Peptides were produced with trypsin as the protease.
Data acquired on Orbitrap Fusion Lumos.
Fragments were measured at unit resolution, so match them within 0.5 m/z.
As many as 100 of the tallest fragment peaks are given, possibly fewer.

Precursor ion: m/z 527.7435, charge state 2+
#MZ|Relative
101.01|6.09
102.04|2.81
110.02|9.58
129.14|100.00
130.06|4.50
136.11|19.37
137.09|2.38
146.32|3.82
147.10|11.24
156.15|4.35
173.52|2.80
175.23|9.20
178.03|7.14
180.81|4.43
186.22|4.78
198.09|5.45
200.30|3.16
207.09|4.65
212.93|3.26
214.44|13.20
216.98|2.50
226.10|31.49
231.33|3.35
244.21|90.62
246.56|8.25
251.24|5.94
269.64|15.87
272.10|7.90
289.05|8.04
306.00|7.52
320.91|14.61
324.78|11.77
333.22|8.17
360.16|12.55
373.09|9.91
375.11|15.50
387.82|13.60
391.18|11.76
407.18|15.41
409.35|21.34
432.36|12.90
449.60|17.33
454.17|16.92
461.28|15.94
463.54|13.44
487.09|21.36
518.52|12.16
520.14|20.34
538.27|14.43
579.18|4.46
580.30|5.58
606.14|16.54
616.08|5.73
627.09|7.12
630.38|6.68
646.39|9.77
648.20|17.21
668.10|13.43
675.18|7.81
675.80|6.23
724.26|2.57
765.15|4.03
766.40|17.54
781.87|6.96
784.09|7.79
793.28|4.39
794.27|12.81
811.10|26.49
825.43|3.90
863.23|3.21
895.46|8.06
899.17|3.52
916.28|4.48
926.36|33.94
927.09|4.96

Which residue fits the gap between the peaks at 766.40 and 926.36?
The separation is 159.96, consistent with cysteine (C) with carbamidomethylation at residue mass 160.03.

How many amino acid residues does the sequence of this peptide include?
The peptide has 8 residues.

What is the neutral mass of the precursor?
That works out to 1053.472 Da: (m/z − 1.00728) × 2.

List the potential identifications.
KC(cam)C(cam)AQYPK
How sure: 99%
Next best: none close

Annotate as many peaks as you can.
* 101.01 = a1
* 129.14 = y1-H2O
* 136.11 = imm(Y)
* 147.10 = y1
* 226.10 = y2-H2O
* 244.21 = y2
* 272.10 = b2-NH3
* 289.05 = b2
* 324.78 = b5++
* 407.18 = y3
* 520.14 = b4
* 606.14 = y5
* 648.20 = b5
* 766.40 = y6
* 793.28 = b6-H2O
* 794.27 = b6-NH3
* 811.10 = b6
* 926.36 = y7

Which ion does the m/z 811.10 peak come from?
The peak at m/z 811.10 is the ion b6, which here means the first 6 residues (KCCAQY), charge 1+.